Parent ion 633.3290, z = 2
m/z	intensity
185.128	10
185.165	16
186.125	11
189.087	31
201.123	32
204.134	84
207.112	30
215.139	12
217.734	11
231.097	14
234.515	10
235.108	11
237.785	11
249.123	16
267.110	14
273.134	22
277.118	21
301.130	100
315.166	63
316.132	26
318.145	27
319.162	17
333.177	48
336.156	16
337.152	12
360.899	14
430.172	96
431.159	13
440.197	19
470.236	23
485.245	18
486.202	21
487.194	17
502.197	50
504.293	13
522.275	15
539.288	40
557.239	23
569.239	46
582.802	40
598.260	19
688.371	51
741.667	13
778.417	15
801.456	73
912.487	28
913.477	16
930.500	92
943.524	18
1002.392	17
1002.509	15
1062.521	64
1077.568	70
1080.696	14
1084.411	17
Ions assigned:
204.134 y2 +GK
319.162 y3 +D
688.371 y6 +NRV
801.456 y7 +L
930.500 y8 +E
1077.568 y9 +F
539.288 y9++
582.802 y10++ +S
189.087 b2 +TS
336.156 b3 +F
1062.521 b9
186.125 y2-H2O
912.487 y8-H2O
913.477 y8-NH3
318.145 b3-H2O
485.245 internal NRVD
First choice: TSFELNRVDGK (very strong, 99%)
Molecular formula: C54H88N16O19
Monoisotopic mass: 1264.6412 Da
Bond coverage: 7 of 10
Peptide ends: one end was not made by the enzyme

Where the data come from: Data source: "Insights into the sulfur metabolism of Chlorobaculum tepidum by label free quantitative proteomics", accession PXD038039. Sample: Chlorobaculum tepidum TLS. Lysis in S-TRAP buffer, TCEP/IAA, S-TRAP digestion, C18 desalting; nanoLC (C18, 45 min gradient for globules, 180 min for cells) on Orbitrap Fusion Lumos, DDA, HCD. Recorded for this sample: material: whole cell lysate; time: 40 hours post incubation. Proteins were subjected to digestion with trypsin. Peptides were fragmented with HCD.